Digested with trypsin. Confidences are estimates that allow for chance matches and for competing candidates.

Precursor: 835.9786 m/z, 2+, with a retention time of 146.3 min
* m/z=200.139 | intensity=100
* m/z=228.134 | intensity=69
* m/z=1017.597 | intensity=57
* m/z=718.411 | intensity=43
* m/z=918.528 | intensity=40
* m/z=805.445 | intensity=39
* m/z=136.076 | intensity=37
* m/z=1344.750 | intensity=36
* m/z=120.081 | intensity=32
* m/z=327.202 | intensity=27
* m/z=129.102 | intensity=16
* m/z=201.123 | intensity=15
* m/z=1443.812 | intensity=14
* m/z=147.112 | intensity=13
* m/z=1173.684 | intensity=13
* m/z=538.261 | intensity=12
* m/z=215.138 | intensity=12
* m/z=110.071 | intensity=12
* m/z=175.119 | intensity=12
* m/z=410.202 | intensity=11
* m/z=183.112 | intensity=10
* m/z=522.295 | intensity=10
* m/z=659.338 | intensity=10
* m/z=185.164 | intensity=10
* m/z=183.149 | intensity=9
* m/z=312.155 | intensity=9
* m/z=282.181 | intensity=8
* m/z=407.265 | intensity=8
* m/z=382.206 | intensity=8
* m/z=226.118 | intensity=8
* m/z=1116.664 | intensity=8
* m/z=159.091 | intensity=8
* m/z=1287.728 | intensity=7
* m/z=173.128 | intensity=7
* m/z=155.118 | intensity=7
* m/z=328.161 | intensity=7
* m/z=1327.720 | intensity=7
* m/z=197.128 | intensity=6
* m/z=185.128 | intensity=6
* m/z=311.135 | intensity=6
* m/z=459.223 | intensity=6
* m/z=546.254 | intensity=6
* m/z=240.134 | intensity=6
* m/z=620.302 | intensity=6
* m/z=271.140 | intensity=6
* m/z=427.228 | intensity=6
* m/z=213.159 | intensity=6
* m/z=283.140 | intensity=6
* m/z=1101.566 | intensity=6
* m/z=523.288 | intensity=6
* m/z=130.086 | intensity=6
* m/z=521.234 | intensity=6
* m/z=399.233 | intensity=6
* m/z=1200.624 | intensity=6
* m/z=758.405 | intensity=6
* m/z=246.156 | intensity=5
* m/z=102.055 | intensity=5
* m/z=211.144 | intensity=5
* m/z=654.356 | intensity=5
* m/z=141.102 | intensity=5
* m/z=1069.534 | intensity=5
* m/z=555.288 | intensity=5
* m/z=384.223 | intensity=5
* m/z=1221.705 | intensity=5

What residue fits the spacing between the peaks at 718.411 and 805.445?
Delta = 87.034; match: serine (S) (residue mass 87.032).

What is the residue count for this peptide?
Peptide length = 16 residues.

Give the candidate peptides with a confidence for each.
NIVGNGVVLSPVDFIK
How sure: very strong, 99%

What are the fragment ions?
200.14 [a_2], 228.13 [b_2], 1017.60 [y_9], 718.41 [y_6], 918.53 [y_8], 805.45 [y_7], 1344.75 [y_13], 120.08 [imm(F)], 327.20 [b_3], 129.10 [y_1-H2O], 201.12 [internal-LS], 1443.81 [y_14], 147.11 [y_1], 1173.68 [y_11], 538.26 [b_6-NH3], 183.11 [internal-LS-H2O], 522.30 [y_4], 185.16 [internal-IV-CO], 312.16 [internal-PVD], 407.27 [y_3], 1116.66 [y_10], 1287.73 [y_12], 173.13 [internal-LS-CO], 328.16 [internal-VGNG], 1327.72 [y_13-NH3], 197.13 [internal-PV], 459.22 [internal-PVDF], 271.14 [internal-VGN], 213.16 [internal-IV], 130.09 [y_1-NH3], 654.36 [b_7], 555.29 [b_6], 384.22 [b_4]

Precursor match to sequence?
The m/z should be 835.9774 in theory, so the error is +1.4 ppm.

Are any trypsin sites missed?
Count: 0.

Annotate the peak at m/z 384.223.
What appears at m/z 384.223 is b_4, namely the first 4 residues (NIVG), charge 1+.